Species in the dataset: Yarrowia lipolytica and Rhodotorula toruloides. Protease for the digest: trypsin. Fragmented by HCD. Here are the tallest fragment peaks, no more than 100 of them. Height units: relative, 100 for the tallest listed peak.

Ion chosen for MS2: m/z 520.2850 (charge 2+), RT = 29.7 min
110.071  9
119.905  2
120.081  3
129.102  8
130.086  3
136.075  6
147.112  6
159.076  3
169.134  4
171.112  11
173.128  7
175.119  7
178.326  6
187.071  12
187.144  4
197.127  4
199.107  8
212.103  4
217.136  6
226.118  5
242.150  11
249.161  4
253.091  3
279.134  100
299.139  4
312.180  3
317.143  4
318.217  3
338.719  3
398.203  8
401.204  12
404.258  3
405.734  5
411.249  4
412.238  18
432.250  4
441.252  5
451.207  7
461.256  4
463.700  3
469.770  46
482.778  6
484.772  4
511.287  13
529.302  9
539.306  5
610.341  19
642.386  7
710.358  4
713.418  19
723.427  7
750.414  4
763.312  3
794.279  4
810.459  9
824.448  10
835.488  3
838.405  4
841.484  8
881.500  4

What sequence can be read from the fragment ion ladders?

The precursor appears at m/z 520.2850 with charge 2+; its neutral mass is 1038.555 Da.

y series, C-terminal end first, starting from the mass of water plus a proton (19.018):
y1 175.119: +156.101 = R
y2 312.180: +137.061 = H
y3 411.249: +99.069 = V
y4 539.306: +128.057 = Q
y5 610.341: +71.035 = A
y6 723.427: +113.086 = L/I
y7 810.459: +87.032 = S
y8 881.500: +71.041 = A
From the last y ion to the whole peptide (MH+): 158.06 = a gap consistent with A + S, or G + T

Starting from a proton (1.007), the b series reads from the N-terminus:
b2 159.076: +158.069 = a gap consistent with A + S, or G + T
b4 317.143: +158.067 = a gap consistent with A + S, or G + T

So far the sequence reads <gap 158.069>ASLAQVHR, with masses in place of the unread parts. Any L could be I.

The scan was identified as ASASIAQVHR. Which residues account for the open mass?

The gap of 158.069 is AS, calculated 158.069.
Peptide mass: 1038.557 Da (calculated).

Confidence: 99%
Labelled peaks: imm(H) (110.071) | b2 (159.076) | y1 (175.119) | b3-H2O (212.103) | b4-H2O (299.139) | y2 (312.180) | b4 (317.143) | y7^2 (405.734) | y3 (411.249) | y8-H2O^2 (432.250) | y8^2 (441.252) | y9^2 (484.772) | prec-H2O^2 (511.287) | y4 (539.306) | y5 (610.341) | y6 (723.427) | y7 (810.459) | y8 (881.500)